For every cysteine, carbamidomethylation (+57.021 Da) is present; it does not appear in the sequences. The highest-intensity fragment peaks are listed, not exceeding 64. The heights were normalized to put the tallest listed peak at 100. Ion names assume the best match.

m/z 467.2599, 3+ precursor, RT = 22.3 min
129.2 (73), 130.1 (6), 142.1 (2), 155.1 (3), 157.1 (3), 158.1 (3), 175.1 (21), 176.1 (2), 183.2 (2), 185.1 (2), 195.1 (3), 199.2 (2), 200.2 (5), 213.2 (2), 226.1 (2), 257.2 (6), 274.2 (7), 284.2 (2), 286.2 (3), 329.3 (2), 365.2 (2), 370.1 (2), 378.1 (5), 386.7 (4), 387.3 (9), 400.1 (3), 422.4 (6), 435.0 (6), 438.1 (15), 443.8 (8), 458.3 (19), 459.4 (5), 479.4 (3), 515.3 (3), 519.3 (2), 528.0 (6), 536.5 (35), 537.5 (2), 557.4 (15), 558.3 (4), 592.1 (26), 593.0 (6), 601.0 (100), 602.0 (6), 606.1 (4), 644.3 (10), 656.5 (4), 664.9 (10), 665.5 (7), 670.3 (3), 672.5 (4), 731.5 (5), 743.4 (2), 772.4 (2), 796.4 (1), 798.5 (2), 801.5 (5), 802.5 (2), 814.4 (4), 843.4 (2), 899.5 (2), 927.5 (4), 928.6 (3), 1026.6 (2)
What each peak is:
y1 +R	175.1
y2 +V	274.2
y3 +I	387.3
y4 +A	458.3
y5 +V	557.4
y6 +D	672.5
y7 +E	801.5
y8^2 +R	479.4
y9^2 +N	536.5
y10^2 +E	601.0
y11^2 +K	664.9
b2 +AK	200.2
b3 +E	329.3
b7	843.4
b7^2	422.4
y1-H2O	157.1
y2-NH3	257.2
y10-H2O^2	592.1
b2-NH3	183.2
y4+i	459.4
y5+i	558.3
y7+i	802.5
Peptide call: AKENREDVAIVR
Reliability: very high, 99%
Modifications: none; Chemical formula: C58H102N20O20; Calculated mass: 1398.7579 Da; Precursor mass error: -0.0 ppm; Intensity explained: 56%; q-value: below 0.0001; From protein: Multifunctional 2-oxoglutarate metabolism enzyme (kgd, A0R2B1); Position in protein: 1128-1139; Stretches of unproven order: none

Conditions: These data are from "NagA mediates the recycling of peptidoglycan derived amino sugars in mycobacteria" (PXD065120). Source organism: Mycolicibacterium smegmatis. Sample details: material: whole cells; medium: Middlebrook 7H9; time: mid-exponential phase (OD600 0.8); genotype: wild type. Enzyme: trypsin. The measurements were made on Orbitrap Fusion. Fragment m/z values are accurate only to about 0.5.